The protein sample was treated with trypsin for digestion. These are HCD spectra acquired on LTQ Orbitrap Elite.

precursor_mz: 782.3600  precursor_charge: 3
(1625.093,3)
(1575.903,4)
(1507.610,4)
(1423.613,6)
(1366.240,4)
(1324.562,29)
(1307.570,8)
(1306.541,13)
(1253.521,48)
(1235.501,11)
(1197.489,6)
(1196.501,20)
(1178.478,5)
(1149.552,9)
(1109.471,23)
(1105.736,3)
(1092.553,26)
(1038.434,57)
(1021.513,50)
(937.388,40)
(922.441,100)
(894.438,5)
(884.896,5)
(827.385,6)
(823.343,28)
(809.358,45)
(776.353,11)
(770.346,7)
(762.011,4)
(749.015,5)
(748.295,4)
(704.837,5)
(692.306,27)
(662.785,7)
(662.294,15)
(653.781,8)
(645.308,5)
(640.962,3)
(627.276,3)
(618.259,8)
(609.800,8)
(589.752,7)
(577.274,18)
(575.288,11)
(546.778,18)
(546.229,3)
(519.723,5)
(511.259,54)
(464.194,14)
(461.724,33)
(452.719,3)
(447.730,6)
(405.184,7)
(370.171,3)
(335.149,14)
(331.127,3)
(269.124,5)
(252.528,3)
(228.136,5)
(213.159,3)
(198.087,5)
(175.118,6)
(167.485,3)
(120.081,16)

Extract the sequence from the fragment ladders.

The precursor at m/z 782.3600, charge 3+, has a neutral mass of 2344.058 Da.

y ladder, read from the C-terminal end, beginning with water plus a proton (19.018):
y1 175.118: +156.100 = R
y2 335.149: +160.031 = C(+57.02)
y3 464.194: +129.045 = E
y4 577.274: +113.080 = L/I
y5 692.306: +115.032 = D
y6 823.343: +131.037 = M
y7 937.388: +114.045 = N
y8 1038.434: +101.046 = T
y9 1109.471: +71.037 = A
y10 1196.501: +87.030 = S
y11 1253.521: +57.020 = G
y12 1324.562: +71.041 = A
y13 1423.613: +99.051 = V
From the last y ion up to MH+: 921.45 = a gap, left open

b ions: N-terminus first, starting mass one proton (1.007):
b(n) 662.294: +661.287 = a gap, left open
b(n) 809.358: +147.064 = F
b(n) 922.441: +113.083 = L/I
b(n) 1021.513: +99.072 = V
b(n) 1092.553: +71.040 = A

Together the steps give <gap 661.287>FLVAGSATNMDLEC[Carbamidomethyl]R, with each open stretch written as its mass. Each L may be isoleucine.

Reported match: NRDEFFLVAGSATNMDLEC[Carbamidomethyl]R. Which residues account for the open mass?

NRDEF accounts for the 661.287 gap (calc. 661.282).
Total: 2344.058 Da calculated, 2344.058 Da from the precursor.

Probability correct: 0.99
Explained peaks: 922.441 is b7, 1038.434 is y8, 511.259 is b8(2+), 1021.513 is b8, 1253.521 is y11, 809.358 is b6, 937.388 is y7, 461.724 is b7(2+), 1324.562 is y12, 823.343 is y6, 692.306 is y5, 1092.553 is b9, 1109.471 is y9, 1196.501 is y10, 546.778 is b9(2+), 577.274 is y4, 120.081 is immonium F, 662.294 is b5, 464.194 is y3, 335.149 is y2, 1306.541 is y12-H2O, 575.288 is b10(2+), 1235.501 is y11-H2O, 776.353 is precursor-H2O(3+), 1149.552 is b10, 618.259 is y11-H2O(2+), 609.800 is b11-H2O(2+), 653.781 is y12-H2O(2+), 662.785 is y12(2+), 589.752 is y10-H2O(2+), 405.184 is b6(2+), 1423.613 is y13, 827.385 is b15(2+), 175.118 is y1, 1178.478 is y10-H2O, 645.308 is b12-H2O(2+), 228.136 is VAG internal, 704.837 is b13(2+), 519.723 is y8(2+), 884.896 is b16(2+), 627.276 is y11(2+), 546.229 is y9-H2O(2+), 452.719 is b7-H2O(2+), 213.159 is LV internal